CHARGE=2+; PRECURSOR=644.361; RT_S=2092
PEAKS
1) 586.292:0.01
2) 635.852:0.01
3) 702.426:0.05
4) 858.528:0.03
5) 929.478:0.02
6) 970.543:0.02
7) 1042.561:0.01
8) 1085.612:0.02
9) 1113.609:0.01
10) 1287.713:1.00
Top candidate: SGGVERPFVLAR
How sure: strong, 90%
Calculated mass: 1286.7095 Da
Explained intensity: 100%
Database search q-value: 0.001
Precursor neutral mass: 1286.707 Da
Order not shown by the fragments: S1-E5, P7-V9
Annotated peaks: 702.426 [y(6)], 858.528 [y(7)], 586.292 [b(6)], 929.478 [b(9)], 1042.561 [b(10)], 1113.609 [b(11)], 970.543 [y(8)-NH3], 1085.612 [a(11)], 635.852 [precursor-NH3²⁺], 1287.713 [precursor]

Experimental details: The proteins underwent trypsin digestion. The instrument used was timsTOF Pro.